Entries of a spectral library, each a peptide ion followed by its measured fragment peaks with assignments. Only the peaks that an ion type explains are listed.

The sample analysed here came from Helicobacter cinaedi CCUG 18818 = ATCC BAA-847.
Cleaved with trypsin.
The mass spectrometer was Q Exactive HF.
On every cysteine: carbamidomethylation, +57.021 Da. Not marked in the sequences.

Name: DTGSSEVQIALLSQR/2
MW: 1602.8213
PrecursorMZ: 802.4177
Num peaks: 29
175.119 167 y1
189.087 136 a2
199.072 146 b2-H2O
200.138 48 int. VQ-CO
217.082 207 b2
228.134 183 int. VQ
256.093 210 b3-H2O
274.104 51 b3
303.178 90 y2
343.124 115 b4-H2O
361.135 121 b4
390.209 484 y3
430.156 69 b5-H2O
503.294 346 y4
559.197 171 b6-H2O
577.207 139 b6
616.379 390 y5
658.265 106 b7-H2O
676.279 105 b7
687.415 899 y6
800.499 620 y7
910.552 55 y8-H2O
911.536 139 y8-NH3
928.557 999 y8
1027.626 627 y9
1156.671 262 y10
1243.702 287 y11
1330.734 51 y12
1387.757 102 y13
Estimated confidence: firm

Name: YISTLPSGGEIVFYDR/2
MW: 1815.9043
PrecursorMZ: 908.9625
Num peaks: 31
120.081 87 F immonium
136.076 259 Y immonium
175.119 145 y1
183.113 35 int. IS-H2O
201.123 48 int. IS
215.140 25 int. TL
249.160 320 a2
277.154 247 b2
284.160 164 int. IST-H2O
302.168 85 int. IST
342.202 32 int. EIV
346.176 45 b3-H2O
364.185 39 b3
428.177 27 int. PSGGE
437.240 36 a4
447.222 99 b4-H2O
465.235 71 b4
541.258 46 int. PSGGEI
600.276 70 y4
620.304 59 y11 2+
699.340 64 y5
812.438 53 y6
998.490 33 y8
1055.527 63 y9
1142.553 98 y10
1221.604 46 y11-H2O
1222.575 44 y11-NH3
1239.600 999 y11
1352.684 155 y12
1453.719 35 y13
1540.756 71 y14
Estimated confidence: firm

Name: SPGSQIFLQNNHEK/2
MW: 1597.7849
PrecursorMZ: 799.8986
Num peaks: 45
101.071 95 Q immonium
110.072 180 H immonium
120.081 67 F immonium
129.102 233 y1-H2O
147.113 77 y1
155.082 86 int. PG
157.097 420 a2
185.092 214 b2
216.098 128 int. SQ
224.103 183 b3-H2O
242.113 326 b3
258.143 115 y2-H2O
267.108 67 int. HE
276.156 82 y2
301.151 77 a4
311.135 148 b4-H2O
329.145 174 b4
370.173 223 int. PGSQ
413.215 267 y3
439.192 276 b5-H2O
440.184 71 b5-NH3
457.201 297 b5
527.257 156 y4
542.294 218 a6
552.280 138 b6-H2O
570.285 180 b6
624.270 99 y5-NH3
641.299 245 y5
699.351 95 b7-H2O
717.364 82 b7
751.349 94 y6-H2O
752.336 268 y6-NH3
756.380 237 y13 2+
769.356 291 y6
790.887 83 prec-H2O 2+
865.411 138 y7-NH3
882.442 492 y7
1011.496 78 y8-H2O
1012.482 294 y8-NH3
1029.512 999 y8
1125.567 155 y9-NH3
1142.587 473 y9
1253.615 138 y10-NH3
1270.645 97 y10
1414.702 204 y12
Estimated confidence: firm

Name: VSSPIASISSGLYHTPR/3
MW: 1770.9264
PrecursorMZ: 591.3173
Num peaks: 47
110.072 61 H immonium
136.076 114 Y immonium
157.097 172 int. SP-CO
159.076 42 int. AS
159.113 187 a2
167.081 48 int. SP-H2O
169.098 259 b2-H2O
173.129 165 int. SI-CO
175.118 77 y1
183.149 577 int. PI-CO
185.092 153 int. SP
185.129 46 int. IA
187.108 115 b2
201.123 97 int. SI
211.144 264 int. PI
246.637 47 y4-H2O 2+
255.643 60 y4 2+
256.127 140 b3-H2O
272.172 289 y2
280.166 303 int. SPI-H2O
282.183 153 int. PIA
298.175 106 int. SPI
337.174 62 y5 2+
369.211 170 int. SPIA
373.221 275 y3
465.741 111 y8 2+
492.264 49 y4-H2O
500.262 140 y9-H2O 2+
509.259 227 y9 2+
510.277 318 y4
565.803 117 y10 2+
609.318 205 y11 2+
635.829 128 y12-H2O 2+
644.836 495 y12 2+
673.343 363 y5
701.381 68 y13 2+
749.905 72 y14 2+
786.424 100 y6
843.447 266 y7
930.477 370 y8
999.498 84 y9-H2O
1000.484 72 y9-NH3
1017.511 999 y9
1130.608 193 y10
1217.622 358 y11
1288.662 329 y12
1401.754 48 y13
Estimated confidence: firm

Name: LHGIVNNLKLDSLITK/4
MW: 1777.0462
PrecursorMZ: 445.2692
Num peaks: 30
110.072 159 H immonium
129.102 878 y1-H2O
130.087 274 y1-NH3
147.113 593 y1
171.113 74 int. GI
187.144 122 int. IT-CO
201.123 89 int. SL
215.138 121 int. IT
223.155 163 a2
229.094 65 int. NN
229.118 79 int. LD
230.150 136 y2-H2O
248.161 999 y2
251.150 589 b2
308.171 619 b3
343.237 78 y3-H2O
357.214 72 int. KLD
361.244 744 y3
393.258 249 a4
421.255 299 b4
459.287 88 y8 2+
520.323 236 b5
561.363 96 y5
629.866 95 y11 2+
634.370 103 b6
676.385 98 y6
748.408 160 b7
789.475 216 y7
844.464 96 b8-NH3
861.498 262 b8
Estimated confidence: firm